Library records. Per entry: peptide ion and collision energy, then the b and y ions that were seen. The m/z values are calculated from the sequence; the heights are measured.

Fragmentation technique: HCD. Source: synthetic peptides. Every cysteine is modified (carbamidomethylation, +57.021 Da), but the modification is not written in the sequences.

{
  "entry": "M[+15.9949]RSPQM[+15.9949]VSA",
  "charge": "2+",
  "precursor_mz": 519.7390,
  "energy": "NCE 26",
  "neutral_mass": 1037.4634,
  "mass_to_charge": [177.087, 276.155, 304.144, 308.647, 382.165, 391.176, 423.191, 431.699, 475.215, 488.229, 616.287, 648.302, 735.334, 763.323, 862.391],
  "y": [31, 8, 4, 13, 100, 5, 9, 33, 36, 3, 25, 2, 2, 42, 34],
  "annotation": ["y2", "y3", "b2", "b5^2", "b6^2", "b3", "y4", "b7^2", "b8^2", "b4", "b5", "y6", "y7", "b6", "b7"]
}

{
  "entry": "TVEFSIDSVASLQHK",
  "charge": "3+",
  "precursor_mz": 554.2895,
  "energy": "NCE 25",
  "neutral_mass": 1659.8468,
  "mass_to_charge": [147.113, 201.123, 284.172, 330.166, 342.195, 412.230, 435.246, 477.234, 492.759, 525.314, 549.301, 592.817, 612.346, 666.351, 683.383, 730.873, 780.407, 782.452, 869.484, 879.409, 984.511, 1097.595, 1184.627],
  "y": [2, 35, 3, 6, 2, 2, 2, 1, 4, 2, 6, 19, 7, 28, 16, 100, 3, 4, 6, 1, 11, 3, 3],
  "annotation": ["y1", "b2", "y2", "b3", "y6^2", "y3", "y8^2", "b4", "y9^2", "y4", "y10^2", "y11^2", "y5", "y12^2", "y6", "y13^2", "y14^2", "y7", "y8", "b8", "y9", "y10", "y11"]
}

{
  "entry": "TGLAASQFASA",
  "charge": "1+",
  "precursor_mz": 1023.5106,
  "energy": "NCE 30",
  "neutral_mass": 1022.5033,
  "mass_to_charge": [159.076, 272.160, 343.198, 395.193, 414.235, 501.267, 523.251, 629.325, 776.394],
  "y": [29, 68, 100, 50, 96, 46, 30, 75, 61],
  "annotation": ["b2", "b3", "b4", "y4", "b5", "b6", "y5", "b7", "b8"]
}